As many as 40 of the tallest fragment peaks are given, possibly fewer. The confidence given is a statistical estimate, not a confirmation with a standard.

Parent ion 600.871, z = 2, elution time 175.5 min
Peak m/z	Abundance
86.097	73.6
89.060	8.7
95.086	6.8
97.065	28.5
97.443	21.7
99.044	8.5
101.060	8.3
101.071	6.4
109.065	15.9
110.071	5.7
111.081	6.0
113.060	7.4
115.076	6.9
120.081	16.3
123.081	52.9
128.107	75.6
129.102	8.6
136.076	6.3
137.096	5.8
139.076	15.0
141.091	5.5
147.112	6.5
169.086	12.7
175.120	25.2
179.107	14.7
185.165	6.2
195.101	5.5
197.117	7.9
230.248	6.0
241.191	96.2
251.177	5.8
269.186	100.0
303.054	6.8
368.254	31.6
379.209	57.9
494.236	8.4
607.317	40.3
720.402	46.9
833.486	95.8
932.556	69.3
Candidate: (ac)-LLVLLLDGFR (0.70)
Measured neutral mass: 1199.727 Da
Identified fragments:
mz,ion
175.120,y1
379.209,y3
494.236,y4
607.317,y5
720.402,y6
833.486,y7
932.556,y8
269.186,b2
368.254,b3
251.177,b2-H2O
128.107,a1
241.191,a2
86.097,imm L/I
120.081,imm F

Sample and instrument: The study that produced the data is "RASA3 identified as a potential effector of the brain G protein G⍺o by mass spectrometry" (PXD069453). The specimen is from Mus musculus. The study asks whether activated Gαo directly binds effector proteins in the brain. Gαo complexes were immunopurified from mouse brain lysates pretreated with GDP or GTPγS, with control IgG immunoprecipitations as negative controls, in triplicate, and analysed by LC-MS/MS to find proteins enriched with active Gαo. Digestion protease: trypsin. These are HCD spectra acquired on Q Exactive Plus.